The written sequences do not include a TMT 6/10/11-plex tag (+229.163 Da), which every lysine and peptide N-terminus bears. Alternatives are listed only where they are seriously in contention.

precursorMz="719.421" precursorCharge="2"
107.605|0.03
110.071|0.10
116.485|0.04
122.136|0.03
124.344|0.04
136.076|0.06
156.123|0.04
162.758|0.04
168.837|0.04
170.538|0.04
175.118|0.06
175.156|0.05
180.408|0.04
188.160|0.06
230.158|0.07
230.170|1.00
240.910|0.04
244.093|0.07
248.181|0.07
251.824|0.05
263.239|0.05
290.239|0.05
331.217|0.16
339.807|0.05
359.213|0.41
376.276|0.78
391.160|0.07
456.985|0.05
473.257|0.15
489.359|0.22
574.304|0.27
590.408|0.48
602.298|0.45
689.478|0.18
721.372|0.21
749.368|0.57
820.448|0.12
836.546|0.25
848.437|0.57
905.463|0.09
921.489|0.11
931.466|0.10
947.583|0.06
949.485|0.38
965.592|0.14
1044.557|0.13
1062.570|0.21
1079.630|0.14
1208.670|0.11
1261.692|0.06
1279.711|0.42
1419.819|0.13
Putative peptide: ENEFVTLK
Confidence: 50%
Lower-ranked matches: ENEFVTIK, 50%
These differ only by I and L, which have the same mass.
Measured neutral mass: 1436.827 Da
Fragment assignments for the first candidate: cleaved tag at 230.170, y1 at 376.276, b4 at 749.368, b5 at 848.437, y3 at 590.408, b3 at 602.298, b1 at 359.213, b6 at 949.485, a3 at 574.304, y5 at 836.546, y2 at 489.359, b7 at 1062.570, a4 at 721.372, y4 at 689.478, a1 at 331.217, b2 at 473.257, y7 at 1079.630, y6 at 965.592, b7-H2O at 1044.557, a6 at 921.489, b6-H2O at 931.466, NE internal at 244.093, NEF internal at 391.160, y6-H2O at 947.583

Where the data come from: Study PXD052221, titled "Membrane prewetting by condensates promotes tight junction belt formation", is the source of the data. The biological material was derived from Canis lupus familiaris. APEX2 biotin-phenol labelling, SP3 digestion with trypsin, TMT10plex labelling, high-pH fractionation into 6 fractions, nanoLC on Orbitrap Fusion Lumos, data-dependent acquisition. Recorded for this sample: strain: MDCK-II. Peptides were produced with trypsin as the protease. Mass spectrometer: Orbitrap Fusion Lumos.